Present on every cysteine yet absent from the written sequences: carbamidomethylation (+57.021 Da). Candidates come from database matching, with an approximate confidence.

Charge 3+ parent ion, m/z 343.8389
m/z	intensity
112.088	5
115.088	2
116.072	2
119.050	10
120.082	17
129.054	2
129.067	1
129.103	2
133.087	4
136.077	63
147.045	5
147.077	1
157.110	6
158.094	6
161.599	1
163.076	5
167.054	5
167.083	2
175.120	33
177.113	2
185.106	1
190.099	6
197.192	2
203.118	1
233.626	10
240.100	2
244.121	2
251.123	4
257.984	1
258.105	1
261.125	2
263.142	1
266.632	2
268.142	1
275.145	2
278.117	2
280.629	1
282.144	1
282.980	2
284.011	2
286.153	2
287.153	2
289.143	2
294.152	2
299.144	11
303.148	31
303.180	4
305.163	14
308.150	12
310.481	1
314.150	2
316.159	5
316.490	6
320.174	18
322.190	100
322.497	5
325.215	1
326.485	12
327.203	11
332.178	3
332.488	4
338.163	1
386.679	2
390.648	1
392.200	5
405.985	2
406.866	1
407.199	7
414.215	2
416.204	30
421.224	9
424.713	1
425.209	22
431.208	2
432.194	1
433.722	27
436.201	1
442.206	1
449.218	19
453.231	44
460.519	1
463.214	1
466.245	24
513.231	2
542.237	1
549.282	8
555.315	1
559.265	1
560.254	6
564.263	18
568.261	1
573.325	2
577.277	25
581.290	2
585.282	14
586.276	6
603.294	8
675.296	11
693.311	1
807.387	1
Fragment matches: 175.120: y1, 322.190: y2, 161.599: y2++, 453.231: y3, 581.290: y4, 433.722: y6++, 320.174: b2, 449.218: b3, 577.277: b4, 289.143: b4++, 157.110: y1-H2O, 158.094: y1-NH3, 305.163: y2-NH3, 436.201: y3-NH3, 564.263: y4-NH3, 693.311: y5-NH3, 424.713: y6-H2O++, 425.209: y6-NH3++, 303.148: b2-NH3, 431.208: b3-H2O, 432.194: b3-NH3, 559.265: b4-H2O, 560.254: b4-NH3, 280.629: b4-NH3++, 421.224: a3, 549.282: a4, 338.163: prec-NH3+++, 268.142: internal RE-H2O, 286.153: internal RE, 414.215: internal REQ, 112.088: immonium R-NH3, 120.082: immonium F, 136.077: immonium Y
Best hit: YREQMFR
Assignment confidence: confident
Mods: none | Explained intensity: 62% | Protein match: FGFR1 oncogene partner 2 (FGFR1OP2, Q9NVK5) | Taxon: Homo sapiens | Neutral mass: 1028.495 Da | Order taken from the database: none

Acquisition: The sample comes from Homo sapiens. The protease used was trypsin. The method of fragmentation was HCD.